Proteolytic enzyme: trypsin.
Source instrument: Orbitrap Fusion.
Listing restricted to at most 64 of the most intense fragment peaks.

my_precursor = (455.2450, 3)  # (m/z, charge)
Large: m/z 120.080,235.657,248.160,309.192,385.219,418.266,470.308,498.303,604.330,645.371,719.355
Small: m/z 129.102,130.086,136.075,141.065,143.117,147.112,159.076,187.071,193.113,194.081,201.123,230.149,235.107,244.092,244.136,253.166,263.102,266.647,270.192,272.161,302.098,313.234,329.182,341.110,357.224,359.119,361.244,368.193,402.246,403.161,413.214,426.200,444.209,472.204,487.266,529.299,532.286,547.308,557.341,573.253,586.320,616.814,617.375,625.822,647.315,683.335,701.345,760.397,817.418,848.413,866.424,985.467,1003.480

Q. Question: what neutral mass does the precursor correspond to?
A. 1362.713 Da [(m/z − 1.00728) × 3].

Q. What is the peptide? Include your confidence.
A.
1. IRDIFDGEGITK | 99%

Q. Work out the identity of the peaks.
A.
m/z 120.080: imm. F
m/z 129.102: y1-H2O
m/z 130.086: y1-NH3
m/z 147.112: y1
m/z 159.076: int(GE-CO)
m/z 187.071: int(GE)
m/z 193.113: b3^2+
m/z 201.123: y4-NH3^2+
m/z 230.149: y2-H2O
m/z 235.107: int(FD-CO)
m/z 244.092: int(GEG)
m/z 248.160: y2
m/z 253.166: b2-NH3
m/z 263.102: int(FD)
m/z 270.192: b2
m/z 272.161: int(GIT)
m/z 302.098: int(DGE)
m/z 357.224: a3
m/z 359.119: int(DGEG)
m/z 361.244: y3
m/z 368.193: b3-NH3
m/z 385.219: b3
m/z 418.266: y4
m/z 470.308: a4
m/z 498.303: b4
m/z 529.299: y5-H2O
m/z 532.286: int(RDIF)
m/z 547.308: y5
m/z 586.320: y6-H2O
m/z 604.330: y6
m/z 616.814: y11-H2O^2+
m/z 617.375: a5
m/z 625.822: y11^2+
m/z 645.371: b5
m/z 701.345: y7-H2O
m/z 719.355: y7
m/z 760.397: b6
m/z 817.418: b7
m/z 848.413: y8-H2O
m/z 866.424: y8
m/z 985.467: b9-H2O
m/z 1003.480: b9

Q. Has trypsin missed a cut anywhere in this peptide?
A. 1 skipped, after R2.

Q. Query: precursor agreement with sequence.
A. The m/z should be 455.2454 in theory, so the error is -0.8 ppm.

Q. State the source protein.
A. Phosphopentomutase (deoB, A0AA41FJ74, Enterocloster citroniae), residues 243 to 254; the same sequence is also encoded elsewhere (other genes: 1).

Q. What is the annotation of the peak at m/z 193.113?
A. The peak at m/z 193.113 comes from b3^2+, that is, the first 3 residues (IRD), charge 2+.